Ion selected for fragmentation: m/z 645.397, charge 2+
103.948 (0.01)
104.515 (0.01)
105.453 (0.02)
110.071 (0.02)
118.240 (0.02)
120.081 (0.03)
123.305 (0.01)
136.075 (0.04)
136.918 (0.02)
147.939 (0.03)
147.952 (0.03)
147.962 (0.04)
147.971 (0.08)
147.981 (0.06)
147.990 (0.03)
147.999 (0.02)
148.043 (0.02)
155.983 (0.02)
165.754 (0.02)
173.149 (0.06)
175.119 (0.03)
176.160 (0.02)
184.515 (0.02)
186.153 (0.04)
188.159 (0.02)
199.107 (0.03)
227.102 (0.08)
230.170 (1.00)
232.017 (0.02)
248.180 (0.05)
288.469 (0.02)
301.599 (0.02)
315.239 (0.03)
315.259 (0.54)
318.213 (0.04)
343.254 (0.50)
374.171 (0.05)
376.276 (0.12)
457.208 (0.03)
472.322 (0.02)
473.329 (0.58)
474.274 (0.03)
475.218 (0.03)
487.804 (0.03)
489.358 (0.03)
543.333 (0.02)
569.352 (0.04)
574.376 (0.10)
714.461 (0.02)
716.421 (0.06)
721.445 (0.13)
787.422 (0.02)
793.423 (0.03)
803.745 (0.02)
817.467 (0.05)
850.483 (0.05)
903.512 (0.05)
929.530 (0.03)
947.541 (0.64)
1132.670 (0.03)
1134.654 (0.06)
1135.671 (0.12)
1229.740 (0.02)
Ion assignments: y1 at 376.276, y2 at 473.329, y3 at 574.376, y4 at 721.445, y5 at 850.483, y6 at 947.541, y6²⁺ at 474.274, b1 at 343.254, b3 at 569.352, b4 at 716.421, b5 at 817.467, y6-H2O at 929.530, a1 at 315.259, TP internal at 199.107, PE internal at 227.102, PEF internal at 374.171, PEFT internal at 475.218, F immonium at 120.081, intact tag at 230.170
Best candidate: (+229.16)-IPEFTPK(+229.16) 0.99
Molecular formula: C56[13C]8H102N10[15N]2O15
Calculated monoisotopic mass: 1288.7797 Da
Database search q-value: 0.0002
Taxon: Canis lupus
Measured neutral mass: 1288.779 Da
Stretches of unproven order: none

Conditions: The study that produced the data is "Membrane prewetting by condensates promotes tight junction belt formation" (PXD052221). Taxon: Canis lupus familiaris. Recorded for this sample: strain: MDCK-II. Digestion protease: trypsin. Source instrument: Orbitrap Fusion Lumos.